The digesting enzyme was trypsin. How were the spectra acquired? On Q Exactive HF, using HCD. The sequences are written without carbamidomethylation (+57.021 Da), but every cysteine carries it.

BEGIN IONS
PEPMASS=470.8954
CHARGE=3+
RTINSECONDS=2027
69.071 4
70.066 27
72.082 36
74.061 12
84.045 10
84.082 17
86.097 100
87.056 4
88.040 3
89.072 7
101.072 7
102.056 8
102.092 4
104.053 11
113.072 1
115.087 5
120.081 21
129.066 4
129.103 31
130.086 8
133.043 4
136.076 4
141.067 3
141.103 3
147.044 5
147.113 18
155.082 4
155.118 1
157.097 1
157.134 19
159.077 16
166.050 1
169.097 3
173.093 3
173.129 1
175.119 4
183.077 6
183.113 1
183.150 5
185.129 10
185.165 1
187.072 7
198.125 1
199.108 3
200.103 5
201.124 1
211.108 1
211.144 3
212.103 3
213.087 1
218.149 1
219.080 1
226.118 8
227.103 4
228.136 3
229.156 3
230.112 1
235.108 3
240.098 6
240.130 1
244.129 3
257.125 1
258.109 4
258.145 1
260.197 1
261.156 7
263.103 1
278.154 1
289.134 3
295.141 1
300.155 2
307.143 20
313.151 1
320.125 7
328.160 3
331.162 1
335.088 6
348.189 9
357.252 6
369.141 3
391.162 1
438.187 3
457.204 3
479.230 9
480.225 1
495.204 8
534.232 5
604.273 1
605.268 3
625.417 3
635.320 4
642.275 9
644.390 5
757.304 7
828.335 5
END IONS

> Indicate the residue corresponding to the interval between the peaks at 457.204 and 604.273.
The gap comes to 147.069. The residue that fits is phenylalanine (F), residue mass 147.068.

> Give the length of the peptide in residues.
Peptide length = 13 residues.

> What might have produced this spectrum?
AQQEFATGVMSNK (confidence 99%)

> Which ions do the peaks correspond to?
immonium V = 72.08; y1²⁺ = 74.06; immonium E-H2O = 84.05; immonium K-NH3 = 84.08; immonium N = 87.06; immonium Q = 101.07; immonium E = 102.06; immonium M = 104.05; immonium F = 120.08; y1-H2O = 129.10; y1-NH3 = 130.09; y1 = 147.11; b2-NH3 = 183.08; b2 = 200.10; int. ATG-H2O = 212.10; int. ATG = 230.11; y2-NH3 = 244.13; int. TGV = 258.15; y2 = 261.16; b3 = 328.16; y3-NH3 = 331.16; y3 = 348.19; b4 = 457.20; y4 = 479.23; b5 = 604.27; y6 = 635.32
Likely co-fragmented peptide: IADFGMCK [z=2] - b2 = 185.13; b3 = 300.16; y2 = 307.14; y3 = 438.19; y4 = 495.20; y5 = 642.28; y6 = 757.30; y7 = 828.34